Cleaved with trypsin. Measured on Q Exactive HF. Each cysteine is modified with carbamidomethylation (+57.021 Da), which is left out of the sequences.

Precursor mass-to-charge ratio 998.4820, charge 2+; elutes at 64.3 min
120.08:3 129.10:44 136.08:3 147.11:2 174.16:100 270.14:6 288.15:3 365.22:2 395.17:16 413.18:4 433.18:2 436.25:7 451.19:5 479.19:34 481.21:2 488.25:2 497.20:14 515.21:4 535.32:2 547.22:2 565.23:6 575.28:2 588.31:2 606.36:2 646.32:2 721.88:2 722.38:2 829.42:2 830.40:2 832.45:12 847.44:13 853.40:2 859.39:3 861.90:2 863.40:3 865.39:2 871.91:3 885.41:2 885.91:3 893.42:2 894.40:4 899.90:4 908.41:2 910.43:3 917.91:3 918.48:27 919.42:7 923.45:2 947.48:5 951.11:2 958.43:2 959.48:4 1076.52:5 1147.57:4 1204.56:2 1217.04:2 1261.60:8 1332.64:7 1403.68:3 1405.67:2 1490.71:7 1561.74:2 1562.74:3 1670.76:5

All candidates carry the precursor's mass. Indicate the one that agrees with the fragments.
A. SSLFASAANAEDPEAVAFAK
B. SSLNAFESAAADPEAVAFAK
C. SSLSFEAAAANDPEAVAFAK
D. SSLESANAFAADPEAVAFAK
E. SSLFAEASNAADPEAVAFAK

Choice A (SSLFASAANAEDPEAVAFAK). How many b and y ions match? 15 for A, 8 for B, 8 for C, 8 for D and 10 for E.

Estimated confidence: secure
Assignments: 120.08 [immonium F] | 129.10 [y1-H2O] | 147.11 [y1] | 270.14 [b3-H2O] | 288.15 [b3] | 365.22 [y3] | 436.25 [y4] | 488.25 [b5-H2O] | 535.32 [y5] | 575.28 [b6-H2O] | 606.36 [y6] | 646.32 [b7-H2O] | 832.45 [y8] | 947.48 [y9] | 1076.52 [y10] | 1147.57 [y11] | 1261.60 [y12] | 1332.64 [y13] | 1403.68 [y14] | 1490.71 [y15] | 1561.74 [y16] | 1562.74 [y16 iso1]